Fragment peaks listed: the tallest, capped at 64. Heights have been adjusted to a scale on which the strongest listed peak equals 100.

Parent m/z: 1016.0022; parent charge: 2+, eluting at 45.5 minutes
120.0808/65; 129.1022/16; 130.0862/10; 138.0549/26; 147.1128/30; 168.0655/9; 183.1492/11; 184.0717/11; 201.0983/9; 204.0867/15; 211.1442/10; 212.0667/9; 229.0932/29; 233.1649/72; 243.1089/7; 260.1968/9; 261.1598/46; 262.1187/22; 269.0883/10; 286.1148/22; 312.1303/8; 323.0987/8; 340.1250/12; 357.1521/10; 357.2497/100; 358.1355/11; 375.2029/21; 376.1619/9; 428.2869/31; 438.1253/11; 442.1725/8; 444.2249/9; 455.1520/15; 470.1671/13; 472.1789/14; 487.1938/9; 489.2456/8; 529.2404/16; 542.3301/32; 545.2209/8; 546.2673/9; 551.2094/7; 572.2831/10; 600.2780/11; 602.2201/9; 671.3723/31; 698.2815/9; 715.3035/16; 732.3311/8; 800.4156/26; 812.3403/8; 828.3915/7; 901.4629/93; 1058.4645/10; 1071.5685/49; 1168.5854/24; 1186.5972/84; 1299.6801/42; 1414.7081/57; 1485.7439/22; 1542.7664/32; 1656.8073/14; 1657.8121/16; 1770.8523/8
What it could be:
1) IFNNGADLS(fo)GITEENAPLK 0.90
Elemental formula: C88H139N23O32; Monoisotopic mass: 2029.9956 Da; Bonds covered: 16 of 18; Measured neutral mass: 2029.990 Da
Labelled peaks:
120.0808/65 = imm(F); 129.1022/16 = y1-H2O+; 130.0862/10 = y1-NH3+; 138.0549/26 = unknown; 147.1128/30 = y1+; 168.0655/9 = unknown; 183.1492/11 = int. PL-CO; 184.0717/11 = unknown; 201.0983/9 = int. NN-CO; 204.0867/15 = unknown; 211.1442/10 = int. PL; 212.0667/9 = unknown; 229.0932/29 = int. NN; 233.1649/72 = a2+; 243.1089/7 = int. NGA; 260.1968/9 = y2+; 261.1598/46 = b2+; 262.1187/22 = int. FN; 269.0883/10 = unknown; 286.1148/22 = int. NNG; 312.1303/8 = unknown; 323.0987/8 = unknown; 340.1250/12 = unknown; 357.1521/10 = int. NNGA; 357.2497/100 = y3+; 358.1355/11 = int. NGAD; 375.2029/21 = b3+; 376.1619/9 = int. FNN; 428.2869/31 = y4+; 438.1253/11 = unknown; 442.1725/8 = unknown; 444.2249/9 = unknown; 455.1520/15 = unknown; 470.1671/13 = unknown; 472.1789/14 = unknown; 487.1938/9 = unknown; 489.2456/8 = b4+; 529.2404/16 = b5-NH3+; 542.3301/32 = y5+; 545.2209/8 = unknown; 546.2673/9 = b5+; 551.2094/7 = unknown; 572.2831/10 = unknown; 600.2780/11 = b6-NH3+; 602.2201/9 = unknown; 671.3723/31 = y6+; 698.2815/9 = unknown; 715.3035/16 = b7-NH3+; 732.3311/8 = b7+; 800.4156/26 = y7+; 812.3403/8 = unknown; 828.3915/7 = b8-NH3+; 901.4629/93 = y8+; 1058.4645/10 = unknown; 1071.5685/49 = y10+; 1168.5854/24 = y11-H2O+; 1186.5972/84 = y11+; 1299.6801/42 = y12+; 1414.7081/57 = y13+; 1485.7439/22 = y14+; 1542.7664/32 = y15+; 1656.8073/14 = y16+; 1657.8121/16 = y16+ iso1; 1770.8523/8 = y17+

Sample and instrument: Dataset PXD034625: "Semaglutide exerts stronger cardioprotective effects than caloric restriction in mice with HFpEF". The sample was prepared from Mus musculus. Proteins were cut into peptides with trypsin. For these spectra the fragmentation method was HCD.